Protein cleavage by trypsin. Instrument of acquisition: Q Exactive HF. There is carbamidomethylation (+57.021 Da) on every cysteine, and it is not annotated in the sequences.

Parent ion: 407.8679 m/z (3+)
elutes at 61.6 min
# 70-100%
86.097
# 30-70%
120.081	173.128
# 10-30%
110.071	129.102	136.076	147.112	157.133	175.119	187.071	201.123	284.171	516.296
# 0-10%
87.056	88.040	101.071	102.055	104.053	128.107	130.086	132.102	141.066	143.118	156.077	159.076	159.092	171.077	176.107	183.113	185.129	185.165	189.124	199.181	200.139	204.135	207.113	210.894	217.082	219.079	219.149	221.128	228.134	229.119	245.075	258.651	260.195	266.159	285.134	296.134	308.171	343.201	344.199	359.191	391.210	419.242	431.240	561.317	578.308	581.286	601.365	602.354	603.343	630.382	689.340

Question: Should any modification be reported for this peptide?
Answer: No.

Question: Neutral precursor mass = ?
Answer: A neutral mass of 1220.582 Da follows from (m/z − 1.00728) × 3.

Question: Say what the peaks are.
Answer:
147.112: y1
284.171: y2
431.240: y3
578.308: y4
201.123: b2
129.102: y1-H2O
130.086: y1-NH3
266.159: y2-H2O
689.340: y5-NH3
183.113: b2-H2O
173.128: a2
157.133: int LA-CO
159.076: int AD-CO
185.129: int LA
187.071: int AD
217.082: int DE-CO
245.075: int DE
285.134: int FH
86.097: imm. L/I
88.040: imm. D
101.071: imm. Q
102.055: imm. E
110.071: imm. H
120.081: imm. F

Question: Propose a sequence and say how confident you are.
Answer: SLADEQFFHK
Posterior probability: 99%
Other possibilities: none in contention

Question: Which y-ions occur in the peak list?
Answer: y1, y2, y3 and y4.

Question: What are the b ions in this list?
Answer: b2.

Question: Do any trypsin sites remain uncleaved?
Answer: No, none.

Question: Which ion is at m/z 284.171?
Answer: m/z 284.171, ion y2, the last 2 residues (HK), charge 1+.